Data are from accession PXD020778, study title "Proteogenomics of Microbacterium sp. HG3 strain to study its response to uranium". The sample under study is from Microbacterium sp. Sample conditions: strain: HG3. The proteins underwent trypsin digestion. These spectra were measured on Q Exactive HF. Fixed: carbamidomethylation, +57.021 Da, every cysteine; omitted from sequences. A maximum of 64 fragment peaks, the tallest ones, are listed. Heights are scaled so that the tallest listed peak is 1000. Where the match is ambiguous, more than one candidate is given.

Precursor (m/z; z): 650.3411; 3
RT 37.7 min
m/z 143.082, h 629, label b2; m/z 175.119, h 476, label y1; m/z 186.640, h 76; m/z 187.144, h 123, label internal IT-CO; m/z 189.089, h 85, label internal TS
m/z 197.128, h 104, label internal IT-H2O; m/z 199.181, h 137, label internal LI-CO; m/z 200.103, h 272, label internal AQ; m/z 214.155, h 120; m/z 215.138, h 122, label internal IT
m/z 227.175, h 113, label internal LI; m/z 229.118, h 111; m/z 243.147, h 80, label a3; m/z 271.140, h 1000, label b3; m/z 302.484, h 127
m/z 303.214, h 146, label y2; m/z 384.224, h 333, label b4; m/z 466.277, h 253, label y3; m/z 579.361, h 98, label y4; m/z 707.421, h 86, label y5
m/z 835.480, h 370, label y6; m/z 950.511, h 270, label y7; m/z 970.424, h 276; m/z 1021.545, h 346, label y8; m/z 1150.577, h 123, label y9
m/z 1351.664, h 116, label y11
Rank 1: AAQLITSNEADQQLYKR
Estimated confidence: secure, 99%
Other contenders: none
Modifications: none | Elemental formula: C83H137N25O29 | Theoretical neutral mass: 1948.0014 Da | Error: +0.0 ppm | Measured neutral mass: 1948.001 Da | Residues the ladder does not order: I5-T6, S7-N8